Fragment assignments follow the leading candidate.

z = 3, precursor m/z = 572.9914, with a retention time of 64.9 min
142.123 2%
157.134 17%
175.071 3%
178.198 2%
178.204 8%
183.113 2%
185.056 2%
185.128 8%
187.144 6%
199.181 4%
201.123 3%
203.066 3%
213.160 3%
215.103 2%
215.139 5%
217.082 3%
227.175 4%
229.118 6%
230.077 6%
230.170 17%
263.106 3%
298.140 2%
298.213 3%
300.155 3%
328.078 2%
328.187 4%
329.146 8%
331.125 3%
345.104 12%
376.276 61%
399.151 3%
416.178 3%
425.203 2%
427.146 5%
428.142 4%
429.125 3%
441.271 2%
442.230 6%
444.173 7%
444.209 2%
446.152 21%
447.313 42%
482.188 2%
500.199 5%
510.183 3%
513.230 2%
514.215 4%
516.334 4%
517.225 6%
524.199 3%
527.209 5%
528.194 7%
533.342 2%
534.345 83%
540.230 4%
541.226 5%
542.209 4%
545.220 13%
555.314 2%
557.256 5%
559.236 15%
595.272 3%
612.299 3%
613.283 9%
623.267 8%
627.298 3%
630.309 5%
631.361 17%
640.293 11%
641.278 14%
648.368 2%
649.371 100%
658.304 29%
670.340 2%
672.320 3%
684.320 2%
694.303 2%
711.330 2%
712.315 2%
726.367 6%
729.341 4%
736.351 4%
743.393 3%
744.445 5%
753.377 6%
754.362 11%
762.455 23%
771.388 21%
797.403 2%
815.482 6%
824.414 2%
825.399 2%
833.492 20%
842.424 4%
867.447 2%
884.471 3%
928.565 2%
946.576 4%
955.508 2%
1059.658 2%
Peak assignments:
* 376.276 = y1 +K[TMT6plex]
* 447.313 = y2 +A
* 534.345 = y3 +S
* 649.371 = y4 +D
* 762.455 = y5 +I
* 833.492 = y6 +A
* 946.576 = y7 +I
* 1059.658 = y8 +L
* 215.139 = b2 +IT
* 444.209 = b4 +DN
* 559.236 = b5 +D
* 658.304 = b6 +V
* 771.388 = b7 +L
* 884.471 = b8 +I
* 955.508 = b9 +A
* 516.334 = y3-H2O
* 631.361 = y4-H2O
* 744.445 = y5-H2O
* 815.482 = y6-H2O
* 928.565 = y7-H2O
* 541.226 = b5-H2O
* 542.209 = b5-NH3
* 640.293 = b6-H2O
* 641.278 = b6-NH3
* 753.377 = b7-H2O
* 754.362 = b7-NH3
* 867.447 = b8-NH3
* 187.144 = a2
* 630.309 = a6
* 743.393 = a7
* 157.134 = internal-IA-CO
* 175.071 = internal-DS-CO
* 185.056 = internal-DS-H2O
* 185.128 = internal-IA
* 199.181 = internal-LI-CO
* 201.123 = internal-ID-CO
* 203.066 = internal-DS
* 213.160 = internal-VL
* 215.103 = internal-DV
* 217.082 = internal-TD
* 227.175 = internal-LI
* 229.118 = internal-ID
* 230.077 = internal-DN
* 298.213 = internal-LIA
* 300.155 = internal-AID
* 328.187 = internal-DVL
* 329.146 = internal-NDV
* 331.125 = internal-TDN
* 345.104 = internal-DND
* 441.271 = internal-DVLI
* 442.230 = internal-NDVL
* 444.173 = internal-DNDV
* 446.152 = internal-TDND
* 230.170 = cleaved tag
Candidate sequences:
* ITDNDVLIAIDSAK[TMT6plex] - 99%
Modified residues: a TMT 6/10/11-plex tag on K14; Formula: C72[13C]4H130N17[15N]O26; Monoisotopic mass: 1715.9508 Da; Explained intensity: 80%; Source protein: Apolipoprotein B-100 (Apob, E9Q414); Residues: 2150-2163; Taxon: Mus musculus; Precursor neutral mass: 1715.952 Da; Order not fixed by the main ion series: I1-T2, D3-N4

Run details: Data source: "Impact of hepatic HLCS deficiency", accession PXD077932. Sample source (organism): Mus musculus. Experimental condition: run type: fraction series; material: liver; genotype: Hlcs floxed; time: 24 h fasted; tmt mix: eGFP-injected control and iCre-injected Hlcs liver knockout; fraction: 17. Enzyme used for proteolysis: trypsin. Acquisition details: instrument Orbitrap Fusion Lumos, fragmentation HCD.